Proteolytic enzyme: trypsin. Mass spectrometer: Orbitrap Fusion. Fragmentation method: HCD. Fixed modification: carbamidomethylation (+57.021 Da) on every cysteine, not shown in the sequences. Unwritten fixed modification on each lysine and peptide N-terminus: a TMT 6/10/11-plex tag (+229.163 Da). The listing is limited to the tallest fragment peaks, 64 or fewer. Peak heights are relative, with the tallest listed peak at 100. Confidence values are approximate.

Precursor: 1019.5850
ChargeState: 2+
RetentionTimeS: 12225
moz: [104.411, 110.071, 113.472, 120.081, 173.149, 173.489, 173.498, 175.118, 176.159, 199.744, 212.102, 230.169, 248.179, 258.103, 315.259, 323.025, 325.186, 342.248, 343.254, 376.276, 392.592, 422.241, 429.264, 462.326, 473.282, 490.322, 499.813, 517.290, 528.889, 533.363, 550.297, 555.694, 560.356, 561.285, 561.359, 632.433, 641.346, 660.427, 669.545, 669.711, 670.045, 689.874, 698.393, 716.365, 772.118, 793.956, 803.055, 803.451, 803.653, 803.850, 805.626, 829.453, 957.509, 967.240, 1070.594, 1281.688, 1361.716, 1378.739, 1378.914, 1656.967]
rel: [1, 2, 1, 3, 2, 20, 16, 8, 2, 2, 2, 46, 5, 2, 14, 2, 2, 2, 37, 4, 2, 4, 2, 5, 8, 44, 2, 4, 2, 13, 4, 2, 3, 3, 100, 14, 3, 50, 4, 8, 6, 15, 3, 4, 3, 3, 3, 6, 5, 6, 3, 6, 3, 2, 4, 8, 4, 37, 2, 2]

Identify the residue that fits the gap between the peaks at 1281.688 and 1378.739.
Gap of 97.051 observed, consistent with residue mass 97.053 for proline (P).

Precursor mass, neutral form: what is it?
From (m/z − 1.00728) × 2 we get 2037.155 Da.

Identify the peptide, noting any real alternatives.
  LFAVPPNLQLNEQGLR, 99%

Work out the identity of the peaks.
175.118 [y1] | 473.282 [y4] | 716.365 [y6] | 829.453 [y7] | 957.509 [y8] | 1070.594 [y9] | 1281.688 [y11] | 641.346 [y11++] | 1378.739 [y12] | 689.874 [y12++] | 343.254 [b1] | 490.322 [b2] | 561.359 [b3] | 660.427 [b4] | 1361.716 [y12-NH3] | 315.259 [a1] | 462.326 [a2] | 533.363 [a3] | 632.433 [a4] | 212.102 [internal PN] | 325.186 [internal PNL] | 422.241 [internal PPNL] | 550.297 [internal PPNLQ] | 120.081 [immonium F] | 230.169 [cleaved tag]

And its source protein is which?
Collagen alpha-2(VI) chain (A0A480W6C8), residues 195 to 210; number of other genes with the same peptide: 11.

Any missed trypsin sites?
Missed sites: 0.